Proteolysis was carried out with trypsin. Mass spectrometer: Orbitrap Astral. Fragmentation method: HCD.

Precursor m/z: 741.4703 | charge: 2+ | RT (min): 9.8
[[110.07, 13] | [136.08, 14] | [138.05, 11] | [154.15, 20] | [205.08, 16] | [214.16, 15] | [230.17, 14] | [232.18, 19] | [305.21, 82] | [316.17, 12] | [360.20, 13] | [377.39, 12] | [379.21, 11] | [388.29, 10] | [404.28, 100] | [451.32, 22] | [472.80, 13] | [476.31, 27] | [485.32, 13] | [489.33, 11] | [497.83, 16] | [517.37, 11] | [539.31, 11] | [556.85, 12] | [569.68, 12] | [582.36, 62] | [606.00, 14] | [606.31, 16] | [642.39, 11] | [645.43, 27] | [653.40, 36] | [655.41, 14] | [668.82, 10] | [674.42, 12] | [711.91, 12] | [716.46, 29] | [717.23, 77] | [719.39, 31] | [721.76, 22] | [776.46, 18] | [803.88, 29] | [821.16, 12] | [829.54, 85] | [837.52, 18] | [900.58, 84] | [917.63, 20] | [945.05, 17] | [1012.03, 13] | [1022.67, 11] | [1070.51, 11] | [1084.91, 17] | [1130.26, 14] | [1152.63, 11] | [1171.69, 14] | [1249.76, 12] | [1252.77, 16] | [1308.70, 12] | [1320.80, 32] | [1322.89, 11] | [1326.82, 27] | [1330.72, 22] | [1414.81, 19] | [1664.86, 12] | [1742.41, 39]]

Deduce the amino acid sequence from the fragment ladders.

Precursor at m/z 741.4703 and 2+, hence neutral mass 1480.926 Da.

y-ion series, C-terminus onward, starting at 19.018 (water plus a proton):
y1 451.32: +432.30 = K(+304.21)
y2 582.36: +131.04 = M
y3 653.40: +71.04 = A
y5 837.52: +184.12 = a gap consistent with A + L/I
Final y -> MH+: 644.41 = residues left unassigned

Here is the b series, read from the N-terminus and starting from a proton (1.007):
b1 404.28: +403.27 = V with the terminal +304.21
b2 517.37: +113.09 = L/I
b3 645.43: +128.06 = Q
b4 716.46: +71.03 = A
b5 829.54: +113.08 = L/I
b6 900.58: +71.04 = A
MH+ less water exceeds the last b ion by 563.34, corresponding to a gap consistent with K(+304.21) + M

Peptide: (tmtpro)-VIQALAMK(tmtpro) | calculated mass: 1480.930 Da. The steps do not tell L from I, so the letters chosen there are not shown by the ladders.

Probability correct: 99%
Assignments: 305.21 [intact tag], 316.17 [LAM internal], 404.28 [b1], 451.32 [y1], 517.37 [b2], 582.36 [y2], 645.43 [b3], 653.40 [y3], 716.46 [b4], 829.54 [b5], 837.52 [y5], 900.58 [b6]